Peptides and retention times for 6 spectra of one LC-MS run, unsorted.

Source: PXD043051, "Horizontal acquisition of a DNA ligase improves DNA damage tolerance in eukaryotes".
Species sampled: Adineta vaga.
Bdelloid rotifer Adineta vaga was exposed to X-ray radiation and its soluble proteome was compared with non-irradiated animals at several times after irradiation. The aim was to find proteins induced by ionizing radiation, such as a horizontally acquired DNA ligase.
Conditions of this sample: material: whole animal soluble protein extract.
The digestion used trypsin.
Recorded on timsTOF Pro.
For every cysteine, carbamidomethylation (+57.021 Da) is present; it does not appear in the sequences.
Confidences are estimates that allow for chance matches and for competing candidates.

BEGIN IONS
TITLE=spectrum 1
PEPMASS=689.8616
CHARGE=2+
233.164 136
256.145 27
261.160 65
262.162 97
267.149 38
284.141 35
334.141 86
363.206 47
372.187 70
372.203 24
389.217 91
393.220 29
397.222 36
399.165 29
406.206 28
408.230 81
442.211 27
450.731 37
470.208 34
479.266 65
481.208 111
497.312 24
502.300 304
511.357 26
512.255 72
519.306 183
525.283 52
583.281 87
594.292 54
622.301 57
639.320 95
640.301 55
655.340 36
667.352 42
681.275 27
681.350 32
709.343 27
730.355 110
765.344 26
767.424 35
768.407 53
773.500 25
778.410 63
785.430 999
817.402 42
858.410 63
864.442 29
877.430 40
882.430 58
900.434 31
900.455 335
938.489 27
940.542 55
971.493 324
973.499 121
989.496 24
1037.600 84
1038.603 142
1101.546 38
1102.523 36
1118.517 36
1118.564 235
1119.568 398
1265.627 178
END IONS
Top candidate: IFFADPWLQNK [secure]
Peak annotations: a2 (233.164) | internal PW-CO (256.145) | b2 (261.160) | internal PW (284.141) | internal FAD (334.141) | y3-NH3 (372.187) | y3 (389.217) | y6 2+ (393.220) | internal PWL (397.222) | internal DPW (399.165) | b3 (408.230) | y7 2+ (450.731) | b4 (479.266) | internal FFAD (481.208) | y4 (502.300) | internal PWLQ (525.283) | b5 (594.292) | internal PWLQN (639.320) | precursor-NH3 2+ (681.350) | y6-NH3 (768.407) | y6 (785.430) | b7 (877.430) | y7 (900.455) | y8 (971.493) | b9-NH3 (1101.546) | b9 (1118.564) | y10 (1265.627)
tR = 77.0 min

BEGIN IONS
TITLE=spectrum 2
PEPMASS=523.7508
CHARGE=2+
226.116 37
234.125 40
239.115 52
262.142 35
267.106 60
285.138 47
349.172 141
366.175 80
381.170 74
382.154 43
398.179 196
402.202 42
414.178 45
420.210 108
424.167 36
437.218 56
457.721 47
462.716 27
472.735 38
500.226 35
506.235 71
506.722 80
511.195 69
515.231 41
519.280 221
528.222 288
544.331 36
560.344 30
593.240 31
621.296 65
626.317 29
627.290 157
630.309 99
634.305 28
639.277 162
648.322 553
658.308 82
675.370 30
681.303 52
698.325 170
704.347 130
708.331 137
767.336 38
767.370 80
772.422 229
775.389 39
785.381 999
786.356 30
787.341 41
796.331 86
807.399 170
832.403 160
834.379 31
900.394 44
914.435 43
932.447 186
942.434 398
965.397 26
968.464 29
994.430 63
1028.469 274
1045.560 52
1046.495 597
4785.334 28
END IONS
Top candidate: NFHEVASDK [secure]
Peak annotations: a2 (234.125) | y2 (262.142) | internal FH (285.138) | y3 (349.172) | internal HEV (366.175) | b3-H2O (381.170) | b3-NH3 (382.154) | y4-H2O (402.202) | internal FHE (414.178) | y4 (420.210) | internal HEVA (437.218) | y8-H2O 2+ (457.721) | a4 (500.226) | b4-NH3 (511.195) | y5 (519.280) | b4 (528.222) | b5 (627.290) | y6-H2O (630.309) | y6 (648.322) | b6-NH3 (681.303) | b6 (698.325) | y7-H2O (767.370) | y7 (785.381) | b8 (900.394) | y8-H2O (914.435) | y8 (932.447) | precursor (1046.495)
tR = 3.8 min

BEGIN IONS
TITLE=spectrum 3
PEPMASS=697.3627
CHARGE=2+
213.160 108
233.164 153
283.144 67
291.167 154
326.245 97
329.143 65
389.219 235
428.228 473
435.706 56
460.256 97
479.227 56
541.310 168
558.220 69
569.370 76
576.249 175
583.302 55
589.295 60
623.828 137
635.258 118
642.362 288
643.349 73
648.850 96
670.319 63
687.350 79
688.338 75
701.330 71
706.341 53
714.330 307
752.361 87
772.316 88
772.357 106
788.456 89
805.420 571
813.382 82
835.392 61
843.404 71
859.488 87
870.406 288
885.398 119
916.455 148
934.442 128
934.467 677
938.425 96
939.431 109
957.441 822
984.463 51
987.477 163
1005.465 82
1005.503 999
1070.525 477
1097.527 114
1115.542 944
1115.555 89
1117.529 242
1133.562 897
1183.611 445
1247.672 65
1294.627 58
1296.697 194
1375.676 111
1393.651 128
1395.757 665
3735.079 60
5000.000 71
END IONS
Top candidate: FLQAEYTLHGSK [secure]
Peak annotations: a2 (233.164) | y3 (291.167) | b3 (389.219) | y4 (428.228) | b4 (460.256) | y5 (541.310) | b5 (589.295) | y11 2+ (623.828) | y6 (642.362) | b6 (752.361) | y7 (805.420) | b7-H2O (835.392) | y8-H2O (916.455) | y8 (934.467) | y9 (1005.503) | y10-H2O (1115.542) | y10 (1133.562)
tR = 32.2 min

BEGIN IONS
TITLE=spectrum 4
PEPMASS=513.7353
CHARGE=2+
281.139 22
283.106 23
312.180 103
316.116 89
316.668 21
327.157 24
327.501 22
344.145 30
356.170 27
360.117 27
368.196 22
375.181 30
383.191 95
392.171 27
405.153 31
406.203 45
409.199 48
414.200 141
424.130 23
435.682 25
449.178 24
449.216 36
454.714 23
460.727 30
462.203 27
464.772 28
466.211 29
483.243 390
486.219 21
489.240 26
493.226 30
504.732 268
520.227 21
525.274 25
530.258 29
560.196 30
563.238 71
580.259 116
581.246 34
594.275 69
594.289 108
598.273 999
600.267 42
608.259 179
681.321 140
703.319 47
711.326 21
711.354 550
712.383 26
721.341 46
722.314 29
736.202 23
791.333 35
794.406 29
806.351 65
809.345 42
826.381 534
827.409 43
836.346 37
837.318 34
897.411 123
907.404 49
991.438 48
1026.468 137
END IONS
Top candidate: EADLDGNHR [secure]
Peak annotations: y2 (312.180) | b3 (316.116) | internal DLD (344.145) | y3-NH3 (409.199) | y8 2+ (449.216) | y4-NH3 (466.211) | y4 (483.243) | precursor-H2O 2+ (504.732) | y5-H2O (580.259) | y5-NH3 (581.246) | y5 (598.273) | y6 (711.354) | y7-NH3 (809.345) | y7 (826.381) | y8 (897.411) | precursor (1026.468)
Likely interfering peptide: SGSLSSTSSGR (2+, m/z 513.25): y4 (406.203) | y6 (594.289) | y7 (681.321) | y8 (794.406)
tR = 2.4 min

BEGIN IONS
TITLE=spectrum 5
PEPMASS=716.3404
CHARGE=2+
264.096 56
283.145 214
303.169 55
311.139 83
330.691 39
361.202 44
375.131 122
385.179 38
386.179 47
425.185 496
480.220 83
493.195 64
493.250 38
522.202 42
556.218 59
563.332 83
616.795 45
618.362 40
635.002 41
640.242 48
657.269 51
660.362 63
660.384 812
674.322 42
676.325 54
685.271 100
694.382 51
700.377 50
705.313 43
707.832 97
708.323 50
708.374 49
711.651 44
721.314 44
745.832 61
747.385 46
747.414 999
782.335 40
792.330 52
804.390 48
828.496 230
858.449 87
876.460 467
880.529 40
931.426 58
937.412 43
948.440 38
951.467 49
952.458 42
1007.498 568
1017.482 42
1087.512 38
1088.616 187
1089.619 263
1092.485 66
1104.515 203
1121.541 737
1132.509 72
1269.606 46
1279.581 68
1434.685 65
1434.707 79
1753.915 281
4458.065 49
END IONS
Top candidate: YFNMESPFLQR [secure]
Peak annotations: a2 (283.145) | b2 (311.139) | y5 2+ (330.691) | internal NME (375.131) | b3 (425.185) | internal FNME (522.202) | b4 (556.218) | y4 (563.332) | a5 (657.269) | y5 (660.384) | b5 (685.271) | precursor-NH3 2+ (707.832) | y6 (747.414) | y7-H2O (858.449) | y7 (876.460) | y8 (1007.498) | y9-NH3 (1104.515) | y9 (1121.541)
tR = 67.2 min

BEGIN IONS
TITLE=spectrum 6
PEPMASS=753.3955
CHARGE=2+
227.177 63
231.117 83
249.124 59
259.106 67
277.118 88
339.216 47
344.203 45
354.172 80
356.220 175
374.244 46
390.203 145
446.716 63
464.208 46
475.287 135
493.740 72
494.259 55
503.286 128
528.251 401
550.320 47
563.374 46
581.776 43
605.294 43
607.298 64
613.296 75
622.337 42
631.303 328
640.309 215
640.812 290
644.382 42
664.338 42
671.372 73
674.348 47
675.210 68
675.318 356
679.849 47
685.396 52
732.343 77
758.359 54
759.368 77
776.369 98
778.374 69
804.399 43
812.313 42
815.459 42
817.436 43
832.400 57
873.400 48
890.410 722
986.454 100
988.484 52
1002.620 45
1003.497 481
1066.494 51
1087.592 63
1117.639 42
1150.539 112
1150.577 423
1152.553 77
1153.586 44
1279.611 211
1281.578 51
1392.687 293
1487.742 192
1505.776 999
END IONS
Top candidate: LIEFLNTFHTDR [secure]
Peak annotations: b2 (227.177) | internal TF (249.124) | internal EF-H2O (259.106) | internal EF (277.118) | b3 (356.220) | internal IEF (390.203) | y8-NH3 2+ (493.740) | b4 (503.286) | y4 (528.251) | y10-H2O 2+ (631.303) | y10 2+ (640.309) | y10 2+ M+1 (640.812) | y5 (675.318) | y6-H2O (758.359) | y6 (776.369) | y7-NH3 (873.400) | y7 (890.410) | y8-NH3 (986.454) | y8 (1003.497) | y9 (1150.577) | y10 (1279.611) | y11 (1392.687) | precursor (1505.776)
tR = 63.9 min